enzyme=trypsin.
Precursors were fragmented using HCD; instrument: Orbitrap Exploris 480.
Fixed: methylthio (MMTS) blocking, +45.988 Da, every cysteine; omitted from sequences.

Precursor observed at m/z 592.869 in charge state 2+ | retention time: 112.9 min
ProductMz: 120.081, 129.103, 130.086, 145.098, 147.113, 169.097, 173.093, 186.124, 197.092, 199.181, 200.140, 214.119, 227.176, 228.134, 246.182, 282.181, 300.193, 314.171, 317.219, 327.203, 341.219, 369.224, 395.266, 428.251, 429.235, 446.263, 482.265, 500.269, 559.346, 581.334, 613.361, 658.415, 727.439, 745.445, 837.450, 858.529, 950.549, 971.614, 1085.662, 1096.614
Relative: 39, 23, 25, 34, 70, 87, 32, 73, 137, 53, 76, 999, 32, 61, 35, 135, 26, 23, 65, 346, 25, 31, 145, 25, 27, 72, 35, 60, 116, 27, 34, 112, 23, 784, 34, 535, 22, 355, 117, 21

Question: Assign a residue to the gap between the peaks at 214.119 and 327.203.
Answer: Gap of 113.084 observed, consistent with residue mass 113.084 for leucine or isoleucine (L/I).

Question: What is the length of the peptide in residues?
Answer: The peptide is 11 residues long.

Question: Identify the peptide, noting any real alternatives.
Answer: VNLLSVLEAVK, probability 99%

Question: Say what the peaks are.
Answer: y1 +K = 147.113, y2 +V = 246.182, y3 +A = 317.219, y4 +E = 446.263, y5 +L = 559.346, y6 +V = 658.415, y7 +S = 745.445, y8 +L = 858.529, y9 +L = 971.614, y10 +N = 1085.662, b2 +VN = 214.119, b3 +L = 327.203, y1-H2O = 129.103, y1-NH3 = 130.086, y3-NH3 = 300.193, y4-H2O = 428.251, y4-NH3 = 429.235, y7-H2O = 727.439, b2-NH3 = 197.092, a2 = 186.124, internal LL-CO = 199.181, internal NL-CO = 200.140, internal LL = 227.176, internal NL = 228.134, internal LEA = 314.171, internal NLL = 341.219

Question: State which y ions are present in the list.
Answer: y1, y2, y3, y4, y5, y6, y7, y8, y9 and y10.

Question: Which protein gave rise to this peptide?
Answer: Peroxiredoxin-like 2A (Prxl2a, Q6AXX6), residues 207 to 217 (shared; other genes: 1).